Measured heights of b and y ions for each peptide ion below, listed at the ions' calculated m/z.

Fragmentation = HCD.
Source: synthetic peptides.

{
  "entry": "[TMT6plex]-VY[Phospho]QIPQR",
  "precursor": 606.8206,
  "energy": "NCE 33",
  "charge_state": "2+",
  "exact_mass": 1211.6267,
  "data": [[175.119, 740, "y1"], [303.178, 40, "y2"], [329.239, 160, "b1"], [400.230, 790, "y3"], [513.314, 80, "y4"], [572.268, 70, "b2"], [641.373, 50, "y5"], [700.327, 410, "b3"], [813.411, 1000, "b4"], [884.403, 160, "y6"], [910.464, 20, "b5"], [1038.522, 220, "b6"]]
}

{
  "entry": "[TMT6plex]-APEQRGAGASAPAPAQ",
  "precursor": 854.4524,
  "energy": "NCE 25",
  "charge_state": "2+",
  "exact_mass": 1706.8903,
  "data": [[147.076, 160, "y1"], [218.114, 60, "y2"], [301.207, 660, "b1"], [315.166, 1000, "y3"], [386.203, 30, "y4"], [483.256, 470, "y5"], [527.303, 180, "b3"], [534.293, 20, "b9(2+)"], [554.293, 80, "y6"], [577.809, 30, "b10(2+)"], [613.328, 140, "b11(2+)"], [641.325, 30, "y7"], [655.361, 20, "b4"], [661.854, 80, "b12(2+)"], [697.373, 660, "b13(2+)"], [704.352, 130, "y15(2+)"], [745.899, 80, "b14(2+)"], [769.384, 20, "y9"], [781.418, 660, "b15(2+)"], [811.462, 30, "b5"], [897.442, 20, "y11"], [939.521, 20, "b7"], [1067.579, 20, "b9"], [1154.612, 30, "b10"], [1181.602, 60, "y13"], [1225.649, 170, "b11"], [1393.739, 170, "b13"], [1407.698, 140, "y15"]]
}

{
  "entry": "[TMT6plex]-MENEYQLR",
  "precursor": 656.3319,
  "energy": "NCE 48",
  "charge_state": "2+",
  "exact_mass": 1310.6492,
  "data": [[175.119, 1000, "y1"], [288.203, 150, "y2"], [361.211, 510, "b1"], [416.262, 90, "y3"], [490.253, 580, "b2"], [579.325, 200, "y4"], [604.296, 680, "b3"], [708.367, 30, "y5"], [733.339, 620, "b4"], [822.410, 70, "y6"], [896.402, 70, "b5"], [951.453, 30, "y7"]]
}

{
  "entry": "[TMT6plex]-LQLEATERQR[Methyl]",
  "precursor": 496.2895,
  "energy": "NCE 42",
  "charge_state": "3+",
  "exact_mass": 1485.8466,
  "data": [[189.135, 500, "y1"], [237.151, 180, "y3(2+)"], [301.672, 40, "y4(2+)"], [317.193, 210, "y2"], [343.254, 490, "b1"], [352.196, 20, "y5(2+)"], [387.714, 300, "y6(2+)"], [452.236, 30, "y7(2+)"], [471.313, 1000, "b2"], [508.778, 40, "y8(2+)"], [572.807, 80, "y9(2+)"], [584.397, 320, "b3"], [585.838, 30, "b8(2+)"], [602.337, 20, "y4"], [703.385, 20, "y5"], [713.440, 200, "b4"], [774.422, 20, "y6"], [784.477, 40, "b5"], [885.524, 10, "b6"], [903.464, 20, "y7"], [1014.567, 10, "b7"], [1016.548, 30, "y8"]]
}

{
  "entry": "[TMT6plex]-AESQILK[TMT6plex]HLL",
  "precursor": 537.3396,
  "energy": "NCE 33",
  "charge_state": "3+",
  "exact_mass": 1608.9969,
  "data": [[245.186, 60, "y2"], [301.207, 10, "b1"], [370.255, 30, "y4(2+)"], [382.245, 160, "y3"], [426.797, 50, "y5(2+)"], [430.250, 50, "b2"], [483.339, 20, "y6(2+)"], [517.282, 50, "b3"], [590.884, 20, "y8(2+)"], [614.887, 1000, "b7(2+)"], [645.341, 230, "b4"], [683.416, 190, "b8(2+)"], [739.503, 90, "y4"], [758.425, 110, "b5"], [852.587, 50, "y5"], [871.509, 20, "b6"]]
}

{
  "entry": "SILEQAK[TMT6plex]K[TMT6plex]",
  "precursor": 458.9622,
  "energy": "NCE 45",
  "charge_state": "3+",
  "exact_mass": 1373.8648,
  "data": [[201.123, 560, "b2"], [314.207, 20, "b3"], [367.270, 190, "y2(2+)"], [376.276, 1000, "y1"], [402.789, 300, "y3(2+)"], [466.818, 220, "y4(2+)"], [531.340, 210, "y5(2+)"], [587.882, 90, "y6(2+)"], [733.534, 20, "y2"], [804.571, 30, "y3"]]
}

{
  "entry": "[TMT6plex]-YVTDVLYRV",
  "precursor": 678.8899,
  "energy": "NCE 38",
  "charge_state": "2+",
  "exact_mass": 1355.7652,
  "data": [[274.187, 70, "y2"], [393.234, 330, "b1"], [437.251, 30, "y3"], [492.302, 160, "b2"], [550.335, 320, "y4"], [593.350, 50, "b3"], [620.350, 230, "b8(2+)"], [649.403, 580, "y5"], [708.377, 1000, "b4"], [807.445, 490, "b5"], [865.478, 200, "y7"], [920.529, 360, "b6"], [964.546, 200, "y8"], [1083.592, 50, "b7"]]
}

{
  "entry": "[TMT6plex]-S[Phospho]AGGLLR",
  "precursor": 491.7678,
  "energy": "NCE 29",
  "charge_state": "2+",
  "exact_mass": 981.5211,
  "data": [[175.119, 1000, "y1"], [288.203, 110, "y2"], [397.169, 390, "b1"], [401.287, 60, "y3"], [458.309, 130, "y4"], [468.206, 50, "b2"], [515.330, 230, "y5"], [525.227, 100, "b3"], [582.249, 130, "b4"], [586.367, 420, "y6"], [695.333, 350, "b5"], [808.417, 280, "b6"]]
}

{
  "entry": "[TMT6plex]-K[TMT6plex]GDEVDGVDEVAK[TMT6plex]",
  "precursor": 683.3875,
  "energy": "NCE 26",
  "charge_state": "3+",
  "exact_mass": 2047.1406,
  "data": [[376.276, 140, "y1"], [380.242, 370, "b3(2+)"], [444.763, 110, "b4(2+)"], [447.313, 360, "y2"], [494.297, 110, "b5(2+)"], [546.381, 170, "y3"], [551.811, 1000, "b6(2+)"], [580.322, 110, "b7(2+)"], [629.856, 610, "b8(2+)"], [675.424, 280, "y4"], [687.369, 610, "b9(2+)"], [751.891, 490, "b10(2+)"], [790.451, 270, "y5"], [801.425, 440, "b11(2+)"], [836.943, 170, "b12(2+)"], [946.541, 480, "y7"], [1061.568, 60, "y8"], [1160.636, 30, "y9"], [1289.679, 90, "y10"]]
}

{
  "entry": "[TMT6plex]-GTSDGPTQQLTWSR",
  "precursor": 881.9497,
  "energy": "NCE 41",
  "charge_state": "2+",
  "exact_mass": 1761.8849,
  "data": [[175.119, 400, "y1"], [262.151, 130, "y2"], [287.192, 220, "b1"], [388.239, 160, "b2"], [448.230, 120, "y3"], [475.271, 140, "b3"], [549.278, 120, "y4"], [590.298, 1000, "b4"], [647.320, 530, "b5"], [662.362, 90, "y5"], [744.373, 50, "b6"], [790.421, 70, "y6"], [845.420, 170, "b7"], [918.479, 50, "y7"], [973.479, 170, "b8"], [1019.527, 20, "y8"], [1101.537, 120, "b9"], [1116.580, 70, "y9"], [1173.601, 600, "y10"], [1214.621, 30, "b10"], [1288.628, 30, "y11"], [1315.669, 10, "b11"], [1375.660, 30, "y12"], [1476.708, 10, "y13"], [1588.781, 30, "b13"]]
}

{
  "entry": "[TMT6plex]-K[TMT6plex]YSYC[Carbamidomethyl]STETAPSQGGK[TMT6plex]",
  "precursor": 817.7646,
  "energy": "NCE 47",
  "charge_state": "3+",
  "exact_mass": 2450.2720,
  "data": [[188.642, 10, "y1(2+)"], [217.152, 50, "y2(2+)"], [245.663, 20, "y3(2+)"], [294.218, 170, "b1(2+)"], [375.749, 170, "b2(2+)"], [376.276, 410, "y1"], [401.735, 30, "y6(2+)"], [419.265, 490, "b3(2+)"], [433.297, 450, "y2"], [490.319, 1000, "y3"], [500.797, 270, "b4(2+)"], [580.812, 570, "b5(2+)"], [587.428, 430, "b1"], [618.377, 230, "y4"], [624.328, 270, "b6(2+)"], [646.338, 30, "y11(2+)"], [674.852, 130, "b7(2+)"], [705.409, 440, "y5"], [739.374, 90, "b8(2+)"], [750.491, 110, "b2"], [802.462, 400, "y6"], [837.523, 130, "b3"], [873.499, 40, "y7"], [974.547, 30, "y8"], [1000.587, 60, "b4"], [1160.617, 40, "b5"], [1247.649, 30, "b6"], [1348.697, 10, "b7"], [1477.740, 10, "b8"]]
}